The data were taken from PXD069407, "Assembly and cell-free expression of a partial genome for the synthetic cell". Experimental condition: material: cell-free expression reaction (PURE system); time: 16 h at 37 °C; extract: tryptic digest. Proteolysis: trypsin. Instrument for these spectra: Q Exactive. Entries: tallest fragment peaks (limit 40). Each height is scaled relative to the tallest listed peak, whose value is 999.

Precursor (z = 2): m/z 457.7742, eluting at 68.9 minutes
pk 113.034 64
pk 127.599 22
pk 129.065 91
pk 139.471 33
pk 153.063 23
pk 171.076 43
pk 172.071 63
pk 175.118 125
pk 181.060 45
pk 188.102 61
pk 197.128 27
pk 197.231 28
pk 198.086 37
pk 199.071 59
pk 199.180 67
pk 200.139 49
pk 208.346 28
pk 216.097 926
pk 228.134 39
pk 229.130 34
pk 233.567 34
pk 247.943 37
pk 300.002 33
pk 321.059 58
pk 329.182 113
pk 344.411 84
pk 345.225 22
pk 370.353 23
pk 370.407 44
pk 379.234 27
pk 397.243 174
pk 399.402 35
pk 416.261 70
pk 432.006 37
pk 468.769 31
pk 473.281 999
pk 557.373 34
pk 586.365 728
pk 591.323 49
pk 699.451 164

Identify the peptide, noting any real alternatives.
1. TNLIGAVAR, near certain, 99%

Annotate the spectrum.
- 175.12: y1
- 345.23: y3
- 416.26: y4
- 473.28: y5
- 586.37: y6
- 699.45: y7
- 216.10: b2
- 329.18: b3
- 229.13: y2-NH3
- 198.09: b2-H2O
- 199.07: b2-NH3
- 188.10: a2
- 129.07: GA internal
- 200.14: NL-CO internal
- 228.13: NL internal

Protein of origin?
Asparagine--tRNA ligase (asnS, P58694, Escherichia coli), residues 131 to 139.

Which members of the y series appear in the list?
y1, y3, y4, y5, y6 and y7.

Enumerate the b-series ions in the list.
b2 and b3.

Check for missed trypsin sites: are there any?
It has none.